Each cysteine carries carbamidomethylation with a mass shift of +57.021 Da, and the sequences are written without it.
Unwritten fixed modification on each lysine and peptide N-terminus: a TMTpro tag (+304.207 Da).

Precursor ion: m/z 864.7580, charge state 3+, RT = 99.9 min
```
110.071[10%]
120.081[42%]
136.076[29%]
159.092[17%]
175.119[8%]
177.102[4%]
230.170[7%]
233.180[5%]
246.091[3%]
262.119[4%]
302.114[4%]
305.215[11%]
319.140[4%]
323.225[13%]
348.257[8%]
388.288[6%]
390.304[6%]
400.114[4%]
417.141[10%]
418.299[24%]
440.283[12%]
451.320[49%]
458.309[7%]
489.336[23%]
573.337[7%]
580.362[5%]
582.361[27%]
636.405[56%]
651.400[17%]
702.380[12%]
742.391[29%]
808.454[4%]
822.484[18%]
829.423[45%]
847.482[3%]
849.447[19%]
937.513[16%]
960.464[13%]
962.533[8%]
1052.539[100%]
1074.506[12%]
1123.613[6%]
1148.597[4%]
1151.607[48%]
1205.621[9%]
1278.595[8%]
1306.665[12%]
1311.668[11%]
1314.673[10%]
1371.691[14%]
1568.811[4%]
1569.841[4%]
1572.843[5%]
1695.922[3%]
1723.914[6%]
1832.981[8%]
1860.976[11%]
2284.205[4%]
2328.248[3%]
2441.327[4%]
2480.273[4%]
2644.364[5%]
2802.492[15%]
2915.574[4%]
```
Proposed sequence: IAFWDDVYGFNMSCMK, probability 99%
Modified residues: only the fixed ones
Elemental formula: C106[13C]14H176N22[15N]4O31S3
Calculated monoisotopic mass: 2591.2508 Da
Precursor error: +0.5 ppm
Bonds covered: 15 of 15
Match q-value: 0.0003
Protein: Protein arginine N-methyltransferase 3 (Prmt3, O70467)
Location: 377-392
Taxon: Rattus norvegicus
Neutral mass: 2591.252 Da
Ion assignments: y(1) (451.320), y(2) (582.361), y(3) (742.391), y(4) (829.423), y(5) (960.464), y(6) (1074.506), y(8) (1278.595), b(1) (418.299), b(2) (489.336), b(3) (636.405), b(4) (822.484), b(5) (937.513), b(6) (1052.539), b(7) (1151.607), b(8) (1314.673), b(9) (1371.691), a(1) (390.304), a(7) (1123.613), NM internal (246.091), FN internal (262.119), WD internal (302.114), GFN internal (319.140), WDD internal (417.141), imm F (120.081), imm Y (136.076), imm W (159.092), whole tag (305.215)

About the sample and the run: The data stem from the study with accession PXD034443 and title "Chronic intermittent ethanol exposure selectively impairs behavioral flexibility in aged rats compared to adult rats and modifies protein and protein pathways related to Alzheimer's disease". Species: Rattus norvegicus. The sample: material: hippocampus; time: aged (70 weeks old at start); tmt mix: ethanol gavage and water gavage rats; fraction: 15. For digestion, trypsin was used. Mass spectrometer: Q Exactive HF.